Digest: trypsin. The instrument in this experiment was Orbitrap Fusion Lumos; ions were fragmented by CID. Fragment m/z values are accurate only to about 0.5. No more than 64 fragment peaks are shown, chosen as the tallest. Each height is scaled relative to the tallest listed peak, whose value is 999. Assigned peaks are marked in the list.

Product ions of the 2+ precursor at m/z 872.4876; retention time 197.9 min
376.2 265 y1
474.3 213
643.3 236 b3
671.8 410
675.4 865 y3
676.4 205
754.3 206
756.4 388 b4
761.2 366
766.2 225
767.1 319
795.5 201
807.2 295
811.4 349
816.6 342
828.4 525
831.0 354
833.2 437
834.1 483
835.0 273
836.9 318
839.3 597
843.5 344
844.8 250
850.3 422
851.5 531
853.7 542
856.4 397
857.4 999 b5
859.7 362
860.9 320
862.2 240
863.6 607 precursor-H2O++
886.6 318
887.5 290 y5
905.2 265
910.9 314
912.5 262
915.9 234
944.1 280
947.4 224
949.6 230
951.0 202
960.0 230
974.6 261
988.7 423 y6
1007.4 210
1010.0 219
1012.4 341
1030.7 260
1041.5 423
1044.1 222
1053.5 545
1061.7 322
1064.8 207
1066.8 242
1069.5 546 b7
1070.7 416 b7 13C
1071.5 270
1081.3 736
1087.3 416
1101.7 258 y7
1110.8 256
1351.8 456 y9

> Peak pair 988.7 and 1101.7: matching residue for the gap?
The spacing of 113.0 matches leucine or isoleucine (L/I), whose residue mass is 113.1.

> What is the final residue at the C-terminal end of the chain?
Lysine, K.

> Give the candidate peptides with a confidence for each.
- [TMT6plex]-YSYLTPDLWK[TMT6plex] - 99%

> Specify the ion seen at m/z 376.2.
m/z: 376.2 | Ion: y1 | Description: the last residue (K), charge 1+

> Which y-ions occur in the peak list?
y1, y3, y5, y6, y7 and y9.

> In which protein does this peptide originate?
Small ribosomal subunit protein uS5 (Rps2, P27952), residues 248 to 257 (shared; other genes: 12).